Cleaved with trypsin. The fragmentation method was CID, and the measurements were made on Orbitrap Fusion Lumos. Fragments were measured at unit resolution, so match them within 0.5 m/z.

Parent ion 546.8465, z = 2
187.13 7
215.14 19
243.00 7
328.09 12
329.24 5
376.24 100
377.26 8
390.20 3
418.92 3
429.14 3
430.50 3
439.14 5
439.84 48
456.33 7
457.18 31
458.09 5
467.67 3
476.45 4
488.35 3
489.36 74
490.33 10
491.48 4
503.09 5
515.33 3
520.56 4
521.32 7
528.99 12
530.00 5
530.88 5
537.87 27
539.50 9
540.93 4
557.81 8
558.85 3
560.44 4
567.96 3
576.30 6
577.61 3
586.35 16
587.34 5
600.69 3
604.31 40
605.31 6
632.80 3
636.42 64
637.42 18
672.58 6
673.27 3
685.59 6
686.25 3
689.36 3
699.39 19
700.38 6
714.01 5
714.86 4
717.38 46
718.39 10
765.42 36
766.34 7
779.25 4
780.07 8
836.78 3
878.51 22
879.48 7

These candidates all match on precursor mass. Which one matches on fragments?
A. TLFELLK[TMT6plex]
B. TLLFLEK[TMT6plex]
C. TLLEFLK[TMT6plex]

The answer is C. The b and y ions that match come to 8 for A, 7 for B and 11 for C.

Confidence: high
Peak assignments: 376.24 [y1], 489.36 [y2], 636.42 [y3], 439.84 [y5++], 717.38 [b6], 604.31 [b5], 765.42 [y4], 457.18 [b4], 537.87 [parent-H2O++], 878.51 [y5], 215.14 [b2], 699.39 [b6-H2O], 637.42 [y3 isotope], 586.35 [b5-H2O], 328.09 [b3], 490.33 [y2 isotope], 718.39 [b6 isotope], 377.26 [y1 isotope], 766.34 [y4 isotope], 879.48 [y5 isotope], 187.13 [a2], 700.38 [b6-H2O isotope], 605.31 [b5 isotope], 576.30 [a5], 439.14 [b4-H2O], 587.34 [b5-H2O isotope], 458.09 [b4 isotope], 689.36 [a6]